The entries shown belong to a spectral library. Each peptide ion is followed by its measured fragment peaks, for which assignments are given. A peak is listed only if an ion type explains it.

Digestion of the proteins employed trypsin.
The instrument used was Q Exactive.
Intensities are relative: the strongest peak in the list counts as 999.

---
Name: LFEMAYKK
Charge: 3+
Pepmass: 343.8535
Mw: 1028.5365
mz: [84.045, 84.081, 86.097, 102.055, 104.053, 120.081, 129.103, 130.087, 136.076, 147.114, 233.165, 249.124, 275.210, 277.119, 292.167, 438.271, 509.303, 640.347, 769.378]
intensity: [41, 255, 734, 62, 23, 999, 465, 61, 115, 102, 79, 229, 81, 80, 85, 62, 82, 85, 23]
annotation: ["Imm-E-H2O", "Imm-K-NH3", "Imm-L/I", "Imm-E", "Imm-M", "Imm-F", "y1-H2O", "y1-NH3", "Imm-Y", "y1", "a2", "int. FE-CO", "y2", "int. FE", "int. YK", "y3", "y4", "y5", "y6"]
Conf.: 99%

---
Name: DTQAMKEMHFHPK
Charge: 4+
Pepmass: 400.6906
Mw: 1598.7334
mz: [120.081, 129.102, 130.087, 147.113, 189.088, 199.072, 226.155, 244.166, 381.225, 527.266, 528.297, 665.351]
intensity: [328, 999, 115, 208, 184, 71, 278, 560, 72, 68, 98, 66]
annotation: ["Imm-F", "y1-H2O", "y1-NH3", "y1", "a2", "b2-H2O", "y2-H2O", "y2", "y3", "y8^2", "y4", "y5"]
Conf.: 99%

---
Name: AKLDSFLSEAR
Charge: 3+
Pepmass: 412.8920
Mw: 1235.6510
mz: [86.097, 102.055, 120.081, 158.093, 175.119, 229.118, 375.198, 405.208, 462.231, 575.315, 644.341, 662.351]
intensity: [999, 71, 204, 36, 549, 66, 160, 32, 716, 211, 92, 99]
annotation: ["Imm-L/I", "Imm-E", "Imm-F", "y1-NH3", "y1", "int. LD", "y3", "y7^2", "y4", "y5", "b6-H2O", "b6"]
Conf.: 98%